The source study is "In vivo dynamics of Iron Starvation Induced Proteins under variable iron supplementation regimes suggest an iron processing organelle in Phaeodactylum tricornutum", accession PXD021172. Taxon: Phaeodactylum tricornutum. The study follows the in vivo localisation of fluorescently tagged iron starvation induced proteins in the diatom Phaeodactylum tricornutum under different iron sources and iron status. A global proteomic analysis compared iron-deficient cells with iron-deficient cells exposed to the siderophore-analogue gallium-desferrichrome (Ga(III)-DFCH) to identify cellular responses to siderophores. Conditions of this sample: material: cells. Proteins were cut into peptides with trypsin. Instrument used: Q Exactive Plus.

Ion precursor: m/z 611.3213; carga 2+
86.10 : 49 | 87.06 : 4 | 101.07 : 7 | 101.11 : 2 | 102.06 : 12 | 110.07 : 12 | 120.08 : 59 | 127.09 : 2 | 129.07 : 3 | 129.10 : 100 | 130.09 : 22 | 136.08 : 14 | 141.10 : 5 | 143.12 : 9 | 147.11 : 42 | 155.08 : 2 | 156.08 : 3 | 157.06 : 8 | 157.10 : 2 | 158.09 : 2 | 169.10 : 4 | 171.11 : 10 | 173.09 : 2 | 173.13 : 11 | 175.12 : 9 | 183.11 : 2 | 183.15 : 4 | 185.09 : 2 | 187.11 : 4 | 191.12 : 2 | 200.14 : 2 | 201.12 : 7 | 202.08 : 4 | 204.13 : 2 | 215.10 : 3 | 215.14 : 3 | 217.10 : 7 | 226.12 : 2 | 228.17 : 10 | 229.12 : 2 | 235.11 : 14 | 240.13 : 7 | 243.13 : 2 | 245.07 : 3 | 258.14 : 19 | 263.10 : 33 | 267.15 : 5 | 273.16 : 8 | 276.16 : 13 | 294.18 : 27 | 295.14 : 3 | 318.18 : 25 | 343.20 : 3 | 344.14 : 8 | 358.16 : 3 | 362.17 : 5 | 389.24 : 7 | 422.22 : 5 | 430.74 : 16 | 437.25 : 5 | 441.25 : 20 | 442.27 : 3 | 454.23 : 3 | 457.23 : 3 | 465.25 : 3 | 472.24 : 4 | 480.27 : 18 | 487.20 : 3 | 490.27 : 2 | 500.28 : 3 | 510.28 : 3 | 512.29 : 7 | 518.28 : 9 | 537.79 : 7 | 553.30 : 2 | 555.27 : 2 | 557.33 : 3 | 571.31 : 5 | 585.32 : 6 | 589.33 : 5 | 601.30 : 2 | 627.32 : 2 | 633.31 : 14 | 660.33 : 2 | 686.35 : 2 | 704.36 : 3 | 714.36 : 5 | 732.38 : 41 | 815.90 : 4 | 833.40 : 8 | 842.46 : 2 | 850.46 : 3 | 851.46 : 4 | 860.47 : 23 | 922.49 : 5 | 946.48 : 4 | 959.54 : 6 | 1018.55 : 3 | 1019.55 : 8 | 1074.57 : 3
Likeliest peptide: FDVKVDEIEK
P(correct): 99%
Other possibilities: none
PTMs: none
Precursor error: -0.7 ppm
Intensity explained: 65%
Backbone bonds with an ion: 9 of 9
Organism: Phaeodactylum tricornutum
Measured neutral mass: 1220.628 Da
Order not fixed by the main ion series: none
Peak annotations: y1 +K (147.11) | y2 +E (276.16) | y3 +I (389.24) | y4 +E (518.28) | y5 +D (633.31) | y6 +V (732.38) | y7 +K (860.47) | y7^2 (430.74) | y8 +V (959.54) | y8^2 (480.27) | y9 +D (1074.57) | y9^2 (537.79) | b2 +FD (263.10) | b3 +V (362.17) | b5 +KV (589.33) | b6 +D (704.36) | b7 +E (833.40) | b8 +I (946.48) | y1-H2O (129.10) | y1-NH3 (130.09) | y2-H2O (258.14) | y6-H2O (714.36) | y7-H2O (842.46) | y7-NH3^2 (422.22) | b6-H2O (686.35) | a2 (235.11) | int DV-CO (187.11) | int DV (215.10) | int EI-CO (215.14) | int VK (228.17) | int EI (243.13) | int DE (245.07) | int DVK (343.20) | int VDE (344.14) | int DEI (358.16) | int DVKV (442.27) | int VDEI (457.23) | int KVDE (472.24) | int DEIE (487.20) | Imm-L/I (86.10) | Imm-K (101.11) | Imm-E (102.06) | Imm-F (120.08)